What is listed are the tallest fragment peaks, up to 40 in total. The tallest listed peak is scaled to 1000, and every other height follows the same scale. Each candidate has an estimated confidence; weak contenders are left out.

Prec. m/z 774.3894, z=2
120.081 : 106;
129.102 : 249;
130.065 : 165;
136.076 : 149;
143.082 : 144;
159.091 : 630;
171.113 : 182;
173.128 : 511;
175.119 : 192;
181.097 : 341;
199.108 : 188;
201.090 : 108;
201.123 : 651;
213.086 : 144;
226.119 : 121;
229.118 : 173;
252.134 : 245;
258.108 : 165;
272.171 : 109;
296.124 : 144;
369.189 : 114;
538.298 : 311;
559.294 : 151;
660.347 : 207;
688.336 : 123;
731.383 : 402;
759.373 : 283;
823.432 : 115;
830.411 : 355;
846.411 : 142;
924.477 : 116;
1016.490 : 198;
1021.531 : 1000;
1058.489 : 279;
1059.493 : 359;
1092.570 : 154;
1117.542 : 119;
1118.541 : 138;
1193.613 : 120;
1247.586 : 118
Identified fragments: y1 +R at 175.119; y4 +LYS at 538.298; y7 +GLD at 823.432; y8 +T at 924.477; y9 +P at 1021.531; y10 +A at 1092.570; y11 +T at 1193.613; b2 +AA at 143.082; b3 +D at 258.108; Imm-Y at 136.076
Peptide: AADPTAPTGLDLYSR, high, 99%
Mods: none; Error: +1.0 ppm; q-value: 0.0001; Precursor neutral mass: 1546.764 Da; Residues whose order the peaks leave open: G9-D11, L12-S14

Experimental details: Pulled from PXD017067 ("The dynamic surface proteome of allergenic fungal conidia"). Recorded for this sample: organism: Alternaria alternata; material: resting conidia. enzyme=trypsin. Measured on Q Exactive.